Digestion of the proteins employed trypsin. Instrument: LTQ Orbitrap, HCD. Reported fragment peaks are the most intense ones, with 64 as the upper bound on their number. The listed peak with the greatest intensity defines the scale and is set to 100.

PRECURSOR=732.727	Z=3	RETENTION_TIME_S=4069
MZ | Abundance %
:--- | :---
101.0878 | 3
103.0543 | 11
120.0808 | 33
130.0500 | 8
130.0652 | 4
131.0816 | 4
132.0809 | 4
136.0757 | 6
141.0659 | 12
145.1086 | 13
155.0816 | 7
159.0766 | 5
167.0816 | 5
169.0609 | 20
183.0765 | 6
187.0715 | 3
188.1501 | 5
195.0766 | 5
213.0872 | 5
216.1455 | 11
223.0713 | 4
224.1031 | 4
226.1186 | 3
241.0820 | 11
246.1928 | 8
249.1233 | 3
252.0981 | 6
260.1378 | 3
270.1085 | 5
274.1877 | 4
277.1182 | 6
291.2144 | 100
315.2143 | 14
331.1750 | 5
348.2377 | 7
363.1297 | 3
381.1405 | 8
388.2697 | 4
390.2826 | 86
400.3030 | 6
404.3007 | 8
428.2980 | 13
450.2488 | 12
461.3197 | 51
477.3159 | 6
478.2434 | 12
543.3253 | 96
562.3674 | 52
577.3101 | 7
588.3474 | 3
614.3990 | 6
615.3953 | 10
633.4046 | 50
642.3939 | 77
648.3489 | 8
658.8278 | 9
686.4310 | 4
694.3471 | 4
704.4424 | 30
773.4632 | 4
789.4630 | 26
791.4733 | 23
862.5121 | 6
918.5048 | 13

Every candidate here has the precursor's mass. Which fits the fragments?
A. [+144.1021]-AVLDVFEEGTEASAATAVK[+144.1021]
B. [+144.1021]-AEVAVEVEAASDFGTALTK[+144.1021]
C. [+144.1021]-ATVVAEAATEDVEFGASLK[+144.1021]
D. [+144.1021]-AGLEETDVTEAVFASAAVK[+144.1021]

Candidate A: [+144.1021]-AVLDVFEEGTEASAATAVK[+144.1021].

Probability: 99%
Fragment ions:
  291.21 y1 +K[+144.1021]
  390.28 y2 +V
  461.32 y3 +A
  562.37 y4 +T
  633.40 y5 +A
  704.44 y6 +A
  791.47 y7 +S
  862.51 y8 +A
  216.15 b1 +[+144.1021]-A
  315.21 b2 +V
  428.30 b3 +L
  543.33 b4 +D
  642.39 b5 +V
  789.46 b6 +F
  918.50 b7 +E
  274.19 y1-NH3
  615.40 y5-H2O
  686.43 y6-H2O
  773.46 y7-H2O
  188.15 a1
  400.30 a3
  614.40 a5
  131.08 internal GT-CO
  141.07 internal GT-H2O
  159.08 internal GT
  169.06 internal EG-H2O
  187.07 internal EG
  249.12 internal FE-CO
  277.12 internal FE
  120.08 F immonium
  145.11 tag ion